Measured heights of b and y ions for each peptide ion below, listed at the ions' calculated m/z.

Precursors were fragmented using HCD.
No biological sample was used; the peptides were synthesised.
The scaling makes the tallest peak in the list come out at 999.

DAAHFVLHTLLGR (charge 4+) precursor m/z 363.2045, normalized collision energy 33
175.119	313	y1
187.071	78	b2
198.087	39	b4++
232.140	744	y2
345.224	705	y3
348.711	255	y6++
395.167	39	b4
398.237	78	y10+++
405.253	157	y7++
421.916	20	y11+++
454.787	39	y8++
458.309	548	y4
528.322	137	y9++
542.236	39	b5
559.356	999	y5
596.851	20	y10++
641.304	39	b6
696.415	255	y6
754.388	39	b7
809.499	157	y7
908.568	39	y8
1055.636	20	y9

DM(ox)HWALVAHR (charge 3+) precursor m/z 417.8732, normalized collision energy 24
156.593	20	y2++
175.119	110	y1
192.111	120	y3++
241.645	220	y4++
263.070	20	b2
293.608	20	b4++
298.187	80	y5++
312.178	210	y2
329.126	80	b5++
383.215	999	y3
385.668	60	b6++
400.129	40	b3
426.746	50	y7++
435.202	20	b7++
482.283	649	y4
495.275	240	y8++
568.793	20	y9++
586.208	90	b4
595.367	120	y5
657.245	559	b5
666.405	70	y6
770.329	450	b6
852.484	20	y7
869.397	50	b7

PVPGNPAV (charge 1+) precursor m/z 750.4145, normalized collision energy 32
189.123	20	y2
197.128	80	b2
286.176	440	y3
294.181	10	b3
351.203	20	b4
400.219	80	y4
465.246	100	b5
554.293	999	y6
633.336	20	b7
653.362	60	y7

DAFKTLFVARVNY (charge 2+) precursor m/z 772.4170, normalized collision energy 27
182.081	20	y1
187.071	70	b2
296.124	70	y2
334.140	180	b3
395.193	20	y3
462.235	150	b4
551.294	120	y4
563.282	260	b5
575.324	100	b10++
605.851	400	y10++
622.331	310	y5
624.859	160	b11++
676.366	190	b6
679.385	230	y11++
681.880	260	b12++
714.904	150	y12++
721.399	350	y6
823.435	80	b7
868.468	729	y7
922.503	70	b8
981.552	559	y8
993.540	30	b9
1082.599	999	y9
1149.641	40	b10
1210.694	100	y10
1248.710	40	b11
1357.763	20	y11

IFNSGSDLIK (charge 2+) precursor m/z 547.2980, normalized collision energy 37
147.113	310	y1
260.197	310	y2
261.160	400	b2
373.281	290	y3
375.203	40	b3
488.308	150	y4
575.340	130	y5
632.361	330	y6
719.393	569	y7
721.315	60	b7
833.436	999	y8
980.505	390	y9

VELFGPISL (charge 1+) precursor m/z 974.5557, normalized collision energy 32
219.134	230	y2
229.118	859	b2
332.218	80	y3
342.202	729	b3
429.271	999	y4
486.292	649	y5
489.271	80	b4
546.292	120	b5
633.361	210	y6
643.345	140	b6
746.445	80	y7
756.429	80	b7
843.461	20	b8